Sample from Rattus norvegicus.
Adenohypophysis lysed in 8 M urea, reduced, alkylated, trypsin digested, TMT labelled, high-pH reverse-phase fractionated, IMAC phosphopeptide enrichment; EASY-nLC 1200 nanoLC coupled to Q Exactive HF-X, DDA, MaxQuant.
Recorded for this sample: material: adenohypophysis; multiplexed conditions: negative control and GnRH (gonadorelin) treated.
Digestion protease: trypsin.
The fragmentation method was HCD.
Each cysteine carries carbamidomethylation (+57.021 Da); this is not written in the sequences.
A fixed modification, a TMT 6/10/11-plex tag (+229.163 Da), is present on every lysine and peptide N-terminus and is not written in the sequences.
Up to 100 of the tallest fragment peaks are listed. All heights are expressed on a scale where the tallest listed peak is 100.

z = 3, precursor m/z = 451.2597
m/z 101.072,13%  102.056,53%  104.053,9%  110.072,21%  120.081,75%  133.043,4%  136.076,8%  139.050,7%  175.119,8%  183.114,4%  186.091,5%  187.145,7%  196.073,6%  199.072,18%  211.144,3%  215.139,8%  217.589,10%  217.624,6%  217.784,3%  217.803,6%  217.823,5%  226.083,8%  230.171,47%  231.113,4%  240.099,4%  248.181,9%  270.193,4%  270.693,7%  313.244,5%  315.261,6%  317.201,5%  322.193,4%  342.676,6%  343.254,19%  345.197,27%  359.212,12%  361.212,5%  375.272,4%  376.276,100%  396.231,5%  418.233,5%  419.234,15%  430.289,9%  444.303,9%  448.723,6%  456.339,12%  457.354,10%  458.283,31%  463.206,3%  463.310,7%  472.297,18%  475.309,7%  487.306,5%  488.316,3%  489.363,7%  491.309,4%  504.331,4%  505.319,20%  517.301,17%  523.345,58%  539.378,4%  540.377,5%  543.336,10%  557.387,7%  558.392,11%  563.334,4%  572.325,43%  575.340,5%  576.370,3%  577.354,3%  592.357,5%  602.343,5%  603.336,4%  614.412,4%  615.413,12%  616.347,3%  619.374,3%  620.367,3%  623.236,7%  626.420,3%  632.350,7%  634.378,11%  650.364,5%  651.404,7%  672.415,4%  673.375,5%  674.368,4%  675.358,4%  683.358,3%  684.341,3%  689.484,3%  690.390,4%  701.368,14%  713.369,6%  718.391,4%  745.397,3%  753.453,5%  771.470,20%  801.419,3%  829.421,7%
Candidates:
1) DLNEQFK | near certain
Modified residues: only the fixed ones; Calculated monoisotopic mass: 1350.7549 Da; Precursor mass error: +1.7 ppm; Intensity explained: 48%; Bond coverage: 6 of 6; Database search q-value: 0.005; Observed mass: 1350.757 Da; Order taken from the database: none
Fragment annotation: y1 376.276, imm(F) 120.081, y2 523.345, imm(E) 102.056, intact tag 230.171, b3 572.325, b2 458.283, b1 345.197, b4 701.368, imm(Q) 101.072, y3-NH3 634.378, a2 430.289, y3 651.404, b5 829.421, a4 673.375, a1 317.201, b4-H2O 683.358, b4-NH3 684.341